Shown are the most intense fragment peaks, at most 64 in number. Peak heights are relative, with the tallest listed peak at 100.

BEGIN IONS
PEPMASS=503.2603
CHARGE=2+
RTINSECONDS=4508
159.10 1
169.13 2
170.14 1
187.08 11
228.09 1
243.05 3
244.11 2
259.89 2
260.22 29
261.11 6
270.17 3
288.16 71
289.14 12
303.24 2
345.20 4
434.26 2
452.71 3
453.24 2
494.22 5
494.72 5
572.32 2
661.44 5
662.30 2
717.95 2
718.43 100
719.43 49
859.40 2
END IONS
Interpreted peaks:
ion	m/z
imm(W)	159.10
a2	260.22
b2-H2O	270.17
b2	288.16
y3	303.24
b3	345.20
y4	434.26
y9++	452.71
p-H2O++	494.22
b6	572.32
y7	661.44
y7 iso1	662.30
y8	718.43
y8 iso1	719.43
b9	859.40
Match: TWGGGIMGVK
P(correct): 99%
Theoretical neutral mass: 1004.5113 Da; Matched intensity: 86%; Cleavages seen: 6 of 9; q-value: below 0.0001; Protein: 60S ribosomal protein L7a (AB1Y20_004130, A0AB34J8A0); Protein's organism: Prymnesium parvum

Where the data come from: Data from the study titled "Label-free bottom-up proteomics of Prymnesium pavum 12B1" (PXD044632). The biological material was derived from Prymnesium parvum. The sample: strain: 12B1; material: lyophilized cell pellet; extract: tryptic peptides (urea/SDS lysate). The digestion used trypsin. MS instrument: Orbitrap Fusion | fragmentation: CID. Expect fragment mass errors of up to 0.5 m/z.